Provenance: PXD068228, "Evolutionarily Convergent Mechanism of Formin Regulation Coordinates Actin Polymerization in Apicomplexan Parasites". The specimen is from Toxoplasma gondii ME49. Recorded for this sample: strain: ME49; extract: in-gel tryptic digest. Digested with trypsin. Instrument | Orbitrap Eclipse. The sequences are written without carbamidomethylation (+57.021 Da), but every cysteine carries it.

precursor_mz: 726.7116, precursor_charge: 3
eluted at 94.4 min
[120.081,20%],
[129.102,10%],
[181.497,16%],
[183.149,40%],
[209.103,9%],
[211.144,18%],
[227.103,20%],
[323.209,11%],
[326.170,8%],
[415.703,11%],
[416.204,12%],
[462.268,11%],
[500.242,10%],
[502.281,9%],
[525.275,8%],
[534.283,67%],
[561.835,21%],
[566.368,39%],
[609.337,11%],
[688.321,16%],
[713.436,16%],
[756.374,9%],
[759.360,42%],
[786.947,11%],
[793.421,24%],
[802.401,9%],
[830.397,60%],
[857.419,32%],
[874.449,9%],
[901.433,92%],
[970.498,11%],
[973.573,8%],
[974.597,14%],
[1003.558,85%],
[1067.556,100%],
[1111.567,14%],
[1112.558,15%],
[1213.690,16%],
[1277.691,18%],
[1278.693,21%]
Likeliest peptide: AHFQGFAAAPLPLTM[Oxidation]FSLSR
How sure: 0.99
Could also be: none
Modified residues: oxidation on M15; Elemental formula: C101H152N26O26S; Mass error: +1.7 ppm; Explained intensity: 77%; Cleavages seen: 11 of 19; Organism: Toxoplasma gondii; Precursor neutral mass: 2177.113 Da; Residues whose order the peaks leave open: A1-H2, F3-F6, P10-L11, S17-R20
Peak annotations: y9 (1067.556); b9 (901.433); y9-CH4SO (1003.558); y9^2 (534.283); b8 (830.397); b7 (759.360); internal PL-CO (183.149); y7 (857.419); y7-CH4SO (793.421); y11 13C (1278.693); imm. F (120.081); internal PL (211.144); y11 (1277.691); b6 (688.321); y11-CH4SO (1213.690); b11 (1111.567); y4 (462.268); y5 (609.337); b8^2 (415.703); y8 (970.498); a8 (802.401); b2 (209.103); y6 (756.374); y9-CH4SO^2 (502.281); y9-H2O^2 (525.275)